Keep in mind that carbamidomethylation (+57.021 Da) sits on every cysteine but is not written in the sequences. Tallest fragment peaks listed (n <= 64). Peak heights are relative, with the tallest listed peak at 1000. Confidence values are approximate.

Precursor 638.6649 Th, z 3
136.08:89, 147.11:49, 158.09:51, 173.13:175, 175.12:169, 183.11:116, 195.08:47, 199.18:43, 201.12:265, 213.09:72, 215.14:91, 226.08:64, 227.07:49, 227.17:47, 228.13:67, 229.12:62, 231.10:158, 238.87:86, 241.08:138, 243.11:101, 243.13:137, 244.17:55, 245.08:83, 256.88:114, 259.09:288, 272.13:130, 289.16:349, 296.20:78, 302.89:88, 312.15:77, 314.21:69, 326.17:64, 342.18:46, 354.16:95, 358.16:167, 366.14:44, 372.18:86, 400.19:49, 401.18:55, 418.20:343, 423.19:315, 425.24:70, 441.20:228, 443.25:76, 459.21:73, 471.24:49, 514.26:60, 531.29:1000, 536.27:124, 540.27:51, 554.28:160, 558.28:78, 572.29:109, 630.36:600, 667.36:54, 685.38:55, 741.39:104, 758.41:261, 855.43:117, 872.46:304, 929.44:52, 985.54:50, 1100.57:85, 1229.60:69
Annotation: y1 +R at 175.12, y2 +N at 289.16, y3 +E at 418.20, y4 +I at 531.29, y5 +V at 630.36, y6 +Q at 758.41, y7 +N at 872.46, y8 +L at 985.54, y9 +D at 1100.57, y10 +E at 1229.60, b2 +EE at 259.09, b3 +I at 372.18, b4 +S at 459.21, b5 +L at 572.29, b6 +L at 685.38, b8 +ED at 929.44, y1-17 at 158.09, y2-17 at 272.13, y3-18 at 400.19, y3-17 at 401.18, y4-17 at 514.26, y6-17 at 741.39, y7-17 at 855.43, b2-18 at 241.08, b3-18 at 354.16, b4-18 at 441.20, b5-18 at 554.28, b6-18 at 667.36, a2 at 231.10, internal-IS-28 at 173.13, internal-IS-18 at 183.11, internal-LL-28 at 199.18, internal-IS at 201.12, internal-EI-28 at 215.14, internal-ED-18 at 227.07, internal-LL at 227.17, internal-LN at 228.13, internal-DL at 229.12, internal-NQ at 243.11, internal-EI at 243.13, internal-ED at 245.08, internal-ISL-18 at 296.20, internal-ISL at 314.21, internal-NQV at 342.18, internal-LED at 358.16, internal-EISL at 443.25, internal-LLED at 471.24
Plausible peptides:
* EEISLLEDLNQVIENR (prob. 99%)
Formula: C81H136N22O31; Monoisotopic mass: 1912.9742 Da; Error: -0.7 ppm; Intensity explained: 83%; Measured neutral mass: 1912.973 Da

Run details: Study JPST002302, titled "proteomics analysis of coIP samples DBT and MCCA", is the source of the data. This sample is of Mus musculus origin. Recorded for this sample: treatment: anti-DBT antibody pull-down. Enzymatic digestion was performed using trypsin. For these measurements the instrument was Q Exactive and fragmentation was done by HCD.